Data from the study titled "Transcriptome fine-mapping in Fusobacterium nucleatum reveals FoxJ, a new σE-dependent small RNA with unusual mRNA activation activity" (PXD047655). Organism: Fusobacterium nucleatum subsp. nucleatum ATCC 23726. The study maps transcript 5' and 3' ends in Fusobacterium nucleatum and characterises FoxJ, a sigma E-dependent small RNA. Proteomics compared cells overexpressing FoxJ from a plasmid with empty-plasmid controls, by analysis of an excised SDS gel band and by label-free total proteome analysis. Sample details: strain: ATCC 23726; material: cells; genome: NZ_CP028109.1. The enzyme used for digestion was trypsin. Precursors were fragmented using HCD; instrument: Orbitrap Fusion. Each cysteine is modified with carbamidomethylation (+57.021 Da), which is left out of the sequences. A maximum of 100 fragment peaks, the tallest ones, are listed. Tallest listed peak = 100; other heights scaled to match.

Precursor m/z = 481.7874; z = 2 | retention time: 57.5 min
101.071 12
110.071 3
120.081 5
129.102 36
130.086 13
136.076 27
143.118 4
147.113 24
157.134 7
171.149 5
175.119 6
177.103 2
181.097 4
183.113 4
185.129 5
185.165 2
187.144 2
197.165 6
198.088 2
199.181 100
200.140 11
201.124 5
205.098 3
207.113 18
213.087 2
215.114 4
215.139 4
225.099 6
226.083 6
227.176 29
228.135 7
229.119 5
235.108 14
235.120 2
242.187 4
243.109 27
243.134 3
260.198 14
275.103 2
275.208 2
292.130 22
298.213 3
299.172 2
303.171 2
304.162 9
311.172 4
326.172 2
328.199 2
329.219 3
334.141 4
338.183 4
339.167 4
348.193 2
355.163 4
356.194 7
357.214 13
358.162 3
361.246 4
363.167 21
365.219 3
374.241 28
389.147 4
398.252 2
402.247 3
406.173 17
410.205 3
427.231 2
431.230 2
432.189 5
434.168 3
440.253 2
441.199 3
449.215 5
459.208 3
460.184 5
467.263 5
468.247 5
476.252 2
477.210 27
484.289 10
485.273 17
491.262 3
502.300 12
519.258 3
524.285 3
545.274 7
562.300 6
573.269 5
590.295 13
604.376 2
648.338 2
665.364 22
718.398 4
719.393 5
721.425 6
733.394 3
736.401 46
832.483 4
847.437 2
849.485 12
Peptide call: ILAYQNIK (0.99)
Modified residues: none; Formula: C45H75N11O12; Precursor error: +0.6 ppm; Share of listed intensity explained: 71%; From protein: Phosphatidylserine decarboxylase proenzyme (psd, Q8RGF2); Organism: Fusobacterium nucleatum; Neutral mass: 961.560 Da; Order not shown by the fragments: none
Annotation:
101.07  imm(Q)
129.10  y1-18
130.09  y1-17
136.08  imm(Y)
147.11  y1
157.13  int. LA-28
185.13  int. LA
199.18  a2
200.14  int. NI-28
207.11  int. AY-28
215.11  int. QN-28
227.18  b2
228.14  int. NI
235.11  int. AY
242.19  y2-18
243.11  int. QN
260.20  y2
292.13  int. YQ
298.21  b3
348.19  int. LAY
356.19  int. QNI
357.21  y3-17
363.17  int. AYQ
374.24  y3
406.17  int. YQN
476.25  int. LAYQ
477.21  int. AYQN
484.29  y4-18
485.27  y4-17
502.30  y4
519.26  int. YQNI
648.34  y5-17
665.36  y5
736.40  y6
849.49  y7